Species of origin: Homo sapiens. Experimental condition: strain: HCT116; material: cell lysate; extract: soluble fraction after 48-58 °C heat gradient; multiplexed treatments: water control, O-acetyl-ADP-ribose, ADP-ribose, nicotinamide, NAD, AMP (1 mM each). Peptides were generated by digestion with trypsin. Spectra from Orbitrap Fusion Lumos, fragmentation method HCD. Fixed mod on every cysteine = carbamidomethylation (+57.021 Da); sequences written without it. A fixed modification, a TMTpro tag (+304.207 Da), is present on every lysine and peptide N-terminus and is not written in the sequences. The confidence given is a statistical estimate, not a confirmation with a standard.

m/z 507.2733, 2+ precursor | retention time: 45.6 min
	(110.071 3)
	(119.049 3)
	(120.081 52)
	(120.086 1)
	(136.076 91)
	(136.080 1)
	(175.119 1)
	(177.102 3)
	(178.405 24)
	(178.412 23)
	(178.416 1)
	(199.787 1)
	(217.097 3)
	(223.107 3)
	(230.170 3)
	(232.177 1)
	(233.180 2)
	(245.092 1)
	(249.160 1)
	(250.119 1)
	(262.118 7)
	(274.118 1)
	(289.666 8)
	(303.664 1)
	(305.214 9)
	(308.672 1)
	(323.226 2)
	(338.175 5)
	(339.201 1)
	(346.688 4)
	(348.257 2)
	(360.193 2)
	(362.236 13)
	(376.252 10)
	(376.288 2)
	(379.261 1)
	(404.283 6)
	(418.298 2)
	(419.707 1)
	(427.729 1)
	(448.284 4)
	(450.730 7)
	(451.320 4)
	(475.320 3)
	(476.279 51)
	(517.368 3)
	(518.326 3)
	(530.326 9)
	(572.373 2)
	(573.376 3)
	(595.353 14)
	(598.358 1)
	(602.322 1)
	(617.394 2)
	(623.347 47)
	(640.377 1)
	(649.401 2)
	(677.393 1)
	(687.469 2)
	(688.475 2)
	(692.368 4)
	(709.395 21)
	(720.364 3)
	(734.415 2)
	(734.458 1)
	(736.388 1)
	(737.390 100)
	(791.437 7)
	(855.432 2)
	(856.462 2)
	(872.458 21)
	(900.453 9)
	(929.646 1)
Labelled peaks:
223.107 y2 +FG
376.252 b1 +A
530.326 b3 +PG
677.393 b4 +F
734.415 b5 +G
791.437 b6 +G
262.118 y3-H2O
348.257 a1
649.401 a4
120.081 Imm-F
305.214 intact tag
First choice: APGFGGFG 65%; or none of these 35%
Measured neutral mass: 1012.532 Da